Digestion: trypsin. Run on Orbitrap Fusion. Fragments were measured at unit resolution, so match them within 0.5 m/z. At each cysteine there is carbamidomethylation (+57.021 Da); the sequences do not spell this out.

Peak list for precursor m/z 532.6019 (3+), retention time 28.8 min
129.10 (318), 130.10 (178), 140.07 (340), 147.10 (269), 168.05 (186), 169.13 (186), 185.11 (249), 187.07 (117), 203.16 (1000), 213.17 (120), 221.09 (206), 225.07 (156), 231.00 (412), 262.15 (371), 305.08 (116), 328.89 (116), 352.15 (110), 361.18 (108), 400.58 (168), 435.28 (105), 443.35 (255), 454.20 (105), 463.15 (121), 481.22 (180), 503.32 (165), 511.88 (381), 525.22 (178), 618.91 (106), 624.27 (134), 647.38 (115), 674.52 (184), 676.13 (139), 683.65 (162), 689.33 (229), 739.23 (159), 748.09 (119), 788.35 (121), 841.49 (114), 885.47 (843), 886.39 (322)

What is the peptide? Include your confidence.
TEETLHPVGEAAVDK (prob. 99%)

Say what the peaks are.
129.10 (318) y1-H2O, 130.10 (178) unassigned, 140.07 (340) unassigned, 147.10 (269) y1, 168.05 (186) unassigned, 169.13 (186) unassigned, 185.11 (249) unassigned, 187.07 (117) unassigned, 203.16 (1000) a2, 213.17 (120) b2-H2O, 221.09 (206) unassigned, 225.07 (156) unassigned, 231.00 (412) b2, 262.15 (371) y2, 305.08 (116) unassigned, 328.89 (116) unassigned, 352.15 (110) unassigned, 361.18 (108) y3, 400.58 (168) unassigned, 435.28 (105) unassigned, 443.35 (255) y9++, 454.20 (105) b8++, 463.15 (121) unassigned, 481.22 (180) unassigned, 503.32 (165) y5, 511.88 (381) y10++, 525.22 (178) unassigned, 618.91 (106) y12++, 624.27 (134) unassigned, 647.38 (115) unassigned, 674.52 (184) y13-H2O++, 676.13 (139) unassigned, 683.65 (162) y13++, 689.33 (229) y7, 739.23 (159) unassigned, 748.09 (119) y14++, 788.35 (121) y8, 841.49 (114) unassigned, 885.47 (843) y9, 886.39 (322) y9 M+1

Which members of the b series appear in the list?
b2 and b8.